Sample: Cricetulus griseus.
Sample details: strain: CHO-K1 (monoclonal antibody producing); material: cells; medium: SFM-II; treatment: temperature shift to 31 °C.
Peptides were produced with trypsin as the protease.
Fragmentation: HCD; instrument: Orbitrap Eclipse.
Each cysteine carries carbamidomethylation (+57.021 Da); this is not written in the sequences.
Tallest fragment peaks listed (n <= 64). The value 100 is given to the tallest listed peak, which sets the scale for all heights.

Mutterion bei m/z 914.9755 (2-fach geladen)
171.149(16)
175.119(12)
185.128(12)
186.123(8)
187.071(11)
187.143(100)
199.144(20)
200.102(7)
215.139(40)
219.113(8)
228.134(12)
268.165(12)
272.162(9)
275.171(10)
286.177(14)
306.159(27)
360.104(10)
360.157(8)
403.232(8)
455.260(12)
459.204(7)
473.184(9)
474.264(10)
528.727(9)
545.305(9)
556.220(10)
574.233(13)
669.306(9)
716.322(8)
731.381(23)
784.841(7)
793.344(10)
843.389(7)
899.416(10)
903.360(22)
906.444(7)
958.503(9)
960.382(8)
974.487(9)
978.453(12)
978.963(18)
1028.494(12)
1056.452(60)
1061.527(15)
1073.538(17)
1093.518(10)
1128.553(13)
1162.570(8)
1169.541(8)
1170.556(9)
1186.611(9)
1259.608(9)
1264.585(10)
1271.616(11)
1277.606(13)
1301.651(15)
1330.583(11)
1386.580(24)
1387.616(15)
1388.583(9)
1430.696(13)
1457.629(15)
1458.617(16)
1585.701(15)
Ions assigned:
- 731.381: y7
- 1073.538: y10
- 1301.651: y12
- 286.177: b3
- 1430.696: y13
- 185.128: b2
- 268.165: b3-H2O
- 474.264: y5
- 275.171: y3
- 1186.611: y11
- 545.305: y6
- 958.503: y9
- 403.232: y4
- 186.123: y2-H2O
- 906.444: precursor-NH3²⁺
Shortlist:
* ALTLEDLDNIWAAQAGK, probability 0.99
Mods: none
Mass error: -0.1 ppm
Intensity explained: 19%
Measured neutral mass: 1827.936 Da
Stretches of unproven order: A1-L2, N9-I10, A15-K17